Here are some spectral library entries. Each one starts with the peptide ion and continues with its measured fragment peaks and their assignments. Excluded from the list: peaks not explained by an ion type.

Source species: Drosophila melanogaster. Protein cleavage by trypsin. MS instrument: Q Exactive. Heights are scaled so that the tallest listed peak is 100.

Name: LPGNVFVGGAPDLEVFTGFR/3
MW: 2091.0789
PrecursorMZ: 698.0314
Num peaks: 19
102.055 17 immonium E
120.081 44 immonium F
175.119 13 y1
185.093 6 int. PD-28
213.087 56 int. PD
243.134 5 int. LE
326.171 9 int. PDL
379.208 8 y3
455.209 13 int. PDLE
480.254 25 y4
481.271 7 b5
515.257 8 int. PGNVF
627.323 100 y5
726.396 91 y6
855.434 58 y7
912.489 35 b10
968.524 24 y8
1083.544 17 y9
1124.565 16 b12
Probability: 99%

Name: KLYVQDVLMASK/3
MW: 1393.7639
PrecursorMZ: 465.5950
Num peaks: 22
101.070 17 immonium Q
101.107 4 a1
129.102 67 y1-18
130.086 18 y1-17
136.076 35 immonium Y
147.113 30 y1
187.107 14 int. DV-28
215.101 4 int. DV
216.134 9 y2-18
234.145 54 y2
242.186 8 b2
244.093 14 int. QD
245.131 6 int. LM
305.183 63 y3
328.186 5 int. DVL
343.161 6 int. VQD
387.236 5 b3-18
405.249 26 b3
436.223 57 y4
504.321 40 b4
549.306 100 y5
747.404 78 b6
Probability: 99%

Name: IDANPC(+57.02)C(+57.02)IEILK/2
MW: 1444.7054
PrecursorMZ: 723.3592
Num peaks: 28
129.102 4 y1-18
130.087 2 y1-17
147.113 7 y1
158.093 2 int. AN-28
159.077 1 int. DA-28
186.088 4 int. AN
187.072 3 int. DA
201.123 10 a2
229.118 27 b2
258.091 4 int. PC(+57.02)
260.196 5 y2
300.155 10 b3
301.114 5 int. DAN
373.281 2 y3
386.202 2 a4
397.171 2 b4-17
403.163 1 int. C(+57.02)IE
414.198 7 b4
418.120 4 int. PC(+57.02)C(+57.02)
502.322 3 y4
531.203 3 int. PC(+57.02)C(+57.02)I
615.407 3 y5
660.247 10 int. PC(+57.02)C(+57.02)IE
773.331 9 int. PC(+57.02)C(+57.02)IEI
775.440 7 y6
935.466 6 y7
1032.523 100 y8
1146.560 3 y9
Probability: 99%

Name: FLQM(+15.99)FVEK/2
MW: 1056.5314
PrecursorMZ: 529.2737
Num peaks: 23
101.070 7 immonium Q
102.055 1 immonium E
120.081 100 immonium F
129.102 8 y1-18
130.086 6 y1-17
147.112 13 y1
229.118 2 int. VE
233.164 58 a2
242.149 2 int. LQ
258.145 11 y2-18
261.160 8 b2
276.100 3 int. QM(+15.99)
276.155 7 y2
295.111 2 int. M(+15.99)F
375.225 4 y3
455.739 2 y7^2+
522.292 11 y4
669.327 19 y5
733.387 15 y6-64
779.372 7 y6-18
780.362 20 y6-17
797.385 29 y6
910.467 4 y7
Probability: 99%